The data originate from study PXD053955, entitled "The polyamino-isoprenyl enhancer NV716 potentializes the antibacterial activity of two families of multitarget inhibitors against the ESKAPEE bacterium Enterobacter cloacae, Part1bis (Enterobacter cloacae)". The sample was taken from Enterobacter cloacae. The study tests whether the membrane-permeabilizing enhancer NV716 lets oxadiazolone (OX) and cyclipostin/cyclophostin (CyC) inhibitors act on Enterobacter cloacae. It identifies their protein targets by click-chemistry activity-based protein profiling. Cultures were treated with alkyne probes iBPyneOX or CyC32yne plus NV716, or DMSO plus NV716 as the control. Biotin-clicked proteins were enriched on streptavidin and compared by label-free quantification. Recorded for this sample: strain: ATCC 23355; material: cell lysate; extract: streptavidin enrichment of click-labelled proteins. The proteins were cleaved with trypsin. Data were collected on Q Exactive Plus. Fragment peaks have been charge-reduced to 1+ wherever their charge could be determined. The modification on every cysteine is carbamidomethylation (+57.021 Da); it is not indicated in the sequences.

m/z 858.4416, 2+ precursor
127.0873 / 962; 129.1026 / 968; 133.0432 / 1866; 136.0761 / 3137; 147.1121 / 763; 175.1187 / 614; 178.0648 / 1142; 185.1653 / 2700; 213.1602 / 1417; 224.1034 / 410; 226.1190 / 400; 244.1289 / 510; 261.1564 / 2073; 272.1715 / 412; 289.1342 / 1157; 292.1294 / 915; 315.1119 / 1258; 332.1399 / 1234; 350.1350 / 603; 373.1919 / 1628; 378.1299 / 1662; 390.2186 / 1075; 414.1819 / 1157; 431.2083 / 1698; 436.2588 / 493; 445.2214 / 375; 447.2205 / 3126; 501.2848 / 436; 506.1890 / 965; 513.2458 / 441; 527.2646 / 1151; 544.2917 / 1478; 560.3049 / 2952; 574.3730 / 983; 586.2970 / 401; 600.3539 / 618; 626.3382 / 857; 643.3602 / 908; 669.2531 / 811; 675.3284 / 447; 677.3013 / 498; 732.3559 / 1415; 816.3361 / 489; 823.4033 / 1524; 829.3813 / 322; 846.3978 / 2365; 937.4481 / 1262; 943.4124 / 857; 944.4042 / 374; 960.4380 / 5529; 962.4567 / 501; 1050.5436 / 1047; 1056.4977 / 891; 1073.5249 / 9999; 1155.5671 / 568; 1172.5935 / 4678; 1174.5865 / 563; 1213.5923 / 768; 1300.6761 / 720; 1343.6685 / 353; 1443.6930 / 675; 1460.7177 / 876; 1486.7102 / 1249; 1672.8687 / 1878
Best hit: VICK[Carbamyl]VLNNGDLGENK
P(correct): 0.90
Modifications: carbamylation on K4
Monoisotopic mass: 1714.8672 Da
Intensity explained: 63%
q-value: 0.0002
Precursor neutral mass: 1714.869 Da
Peak labels: 147.1121: y1; 261.1564: y2; 447.2205: y4; 560.3049: y5; 675.3284: y6; 732.3559: y7; 846.3978: y8; 960.4380: y9; 1073.5249: y10; 1172.5935: y11; 213.1602: b2; 373.1919: b3; 544.2917: b4; 643.3602: b5; 129.1026: y1-H2O; 244.1289: y2-NH3; 943.4124: y9-NH3; 1056.4977: y10-NH3; 1155.5671: y11-NH3; 1486.7102: y13-NH3; 527.2646: b4-NH3; 626.3382: b5-NH3; 185.1653: a2; 332.1399: int(CK[Carbamyl]); 431.2083: int(CK[Carbamyl]V); 445.2214: int(ICK[Carbamyl]); 133.0432: imm. C(cam)